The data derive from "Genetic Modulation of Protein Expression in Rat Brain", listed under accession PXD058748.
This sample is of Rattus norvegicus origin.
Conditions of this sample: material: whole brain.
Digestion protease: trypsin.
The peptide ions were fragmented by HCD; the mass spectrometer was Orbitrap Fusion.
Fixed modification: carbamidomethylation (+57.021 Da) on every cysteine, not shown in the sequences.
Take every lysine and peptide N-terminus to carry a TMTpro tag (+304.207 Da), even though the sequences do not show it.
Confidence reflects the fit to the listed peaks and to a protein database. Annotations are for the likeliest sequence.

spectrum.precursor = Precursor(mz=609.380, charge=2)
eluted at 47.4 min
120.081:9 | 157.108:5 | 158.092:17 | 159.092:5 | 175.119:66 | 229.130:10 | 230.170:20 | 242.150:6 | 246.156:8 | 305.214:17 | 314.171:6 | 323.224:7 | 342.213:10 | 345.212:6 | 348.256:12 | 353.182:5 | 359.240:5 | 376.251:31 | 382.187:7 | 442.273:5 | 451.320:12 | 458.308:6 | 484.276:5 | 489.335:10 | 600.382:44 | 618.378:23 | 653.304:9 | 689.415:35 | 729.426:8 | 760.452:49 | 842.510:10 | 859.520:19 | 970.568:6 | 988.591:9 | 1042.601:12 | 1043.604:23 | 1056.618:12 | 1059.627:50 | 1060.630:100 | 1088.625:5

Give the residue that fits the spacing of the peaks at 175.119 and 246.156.
The step is 71.037; alanine (A) has residue mass 71.037 and matches it.

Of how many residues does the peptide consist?
Residues: 9.

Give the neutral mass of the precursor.
1216.745 Da = 2 × (m/z − 1.00728).

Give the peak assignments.
157.108: y1-H2O | 158.092: y1-NH3 | 175.119: y1 | 229.130: y2-NH3 | 242.150: AAV internal | 246.156: y2 | 305.214: cleaved tag | 314.171: IEA internal | 342.213: y3-NH3 | 348.256: a1 | 359.240: y3 | 376.251: b1 | 458.308: y4 | 489.335: b2 | 600.382: y6 | 618.378: b3 | 689.415: b4 | 729.426: y7 | 760.452: b5 | 842.510: y8 | 859.520: b6

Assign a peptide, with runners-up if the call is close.
AIEAAVLAR
Assignment confidence: very strong, 99%

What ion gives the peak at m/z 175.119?
Assignment for m/z 175.119: y1, i.e. the last residue (R), charge 1+.

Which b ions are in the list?
b1, b2, b3, b4, b5 and b6.

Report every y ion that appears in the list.
y1, y2, y3, y4, y6, y7 and y8.

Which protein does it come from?
Delta-1-pyrroline-5-carboxylate dehydrogenase, mitochondrial (Aldh4a1, P0C2X9), residues 104 to 112 (not unique: other genes encoding it, 2).